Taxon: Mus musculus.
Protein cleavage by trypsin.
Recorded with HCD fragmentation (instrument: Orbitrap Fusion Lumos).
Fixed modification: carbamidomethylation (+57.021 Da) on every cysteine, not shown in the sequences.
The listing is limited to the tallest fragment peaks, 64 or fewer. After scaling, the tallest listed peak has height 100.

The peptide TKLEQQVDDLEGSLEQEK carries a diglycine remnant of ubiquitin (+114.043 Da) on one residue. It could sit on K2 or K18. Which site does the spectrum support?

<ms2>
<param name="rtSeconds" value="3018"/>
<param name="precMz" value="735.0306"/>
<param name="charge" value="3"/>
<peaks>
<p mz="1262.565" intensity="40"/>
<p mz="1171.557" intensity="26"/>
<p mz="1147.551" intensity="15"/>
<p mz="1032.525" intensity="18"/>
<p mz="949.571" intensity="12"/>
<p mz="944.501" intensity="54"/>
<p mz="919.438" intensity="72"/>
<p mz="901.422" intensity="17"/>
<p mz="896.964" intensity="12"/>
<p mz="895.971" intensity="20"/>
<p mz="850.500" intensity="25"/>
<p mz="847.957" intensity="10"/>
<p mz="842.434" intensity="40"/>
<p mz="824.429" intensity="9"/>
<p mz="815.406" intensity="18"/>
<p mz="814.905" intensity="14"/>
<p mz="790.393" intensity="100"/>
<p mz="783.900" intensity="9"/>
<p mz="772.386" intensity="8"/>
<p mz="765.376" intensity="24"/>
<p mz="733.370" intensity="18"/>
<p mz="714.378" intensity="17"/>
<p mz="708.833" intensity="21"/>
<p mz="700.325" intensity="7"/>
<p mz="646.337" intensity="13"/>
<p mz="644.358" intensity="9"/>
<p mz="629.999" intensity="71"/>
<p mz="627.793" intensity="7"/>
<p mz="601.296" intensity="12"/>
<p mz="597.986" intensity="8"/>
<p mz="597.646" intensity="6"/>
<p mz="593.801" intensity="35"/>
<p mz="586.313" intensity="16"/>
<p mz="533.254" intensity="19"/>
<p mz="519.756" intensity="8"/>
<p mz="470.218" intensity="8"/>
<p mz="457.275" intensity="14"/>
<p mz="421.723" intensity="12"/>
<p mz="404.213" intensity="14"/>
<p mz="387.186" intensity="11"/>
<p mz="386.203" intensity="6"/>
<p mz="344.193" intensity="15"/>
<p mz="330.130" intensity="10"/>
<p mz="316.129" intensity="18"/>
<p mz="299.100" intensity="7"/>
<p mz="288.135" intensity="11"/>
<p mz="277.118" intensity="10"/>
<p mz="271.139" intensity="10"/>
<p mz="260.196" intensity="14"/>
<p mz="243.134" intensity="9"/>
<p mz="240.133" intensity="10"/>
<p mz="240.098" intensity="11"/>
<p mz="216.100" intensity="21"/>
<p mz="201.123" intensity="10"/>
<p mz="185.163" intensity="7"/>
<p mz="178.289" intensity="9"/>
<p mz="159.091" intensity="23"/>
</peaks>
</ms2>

It is K2, and not K18, that fits y7 at 790.393, b6 at 842.434 and y8 at 919.438. The site is K2, and the peptide is written TK(gg)LEQQVDDLEGSLEQEK.

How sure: 0.99
Peak identities: int(SL) at 201.123 | int(LE) at 243.134 | int(VDD) at 330.130 | b2 at 344.193 | y3-H2O at 386.203 | y3-NH3 at 387.186 | y3 at 404.213 | b6²⁺ at 421.723 | b3 at 457.275 | b8-H2O²⁺ at 519.756 | y4 at 533.254 | b4 at 586.313 | y5 at 646.337 | b5 at 714.378 | y6 at 733.370 | y7-H2O at 772.386 | y7 at 790.393 | b6-H2O at 824.429 | b6 at 842.434 | y8-H2O at 901.422 | y8 at 919.438 | y9 at 1032.525 | y10 at 1147.551 | b9 at 1171.557 | y11 at 1262.565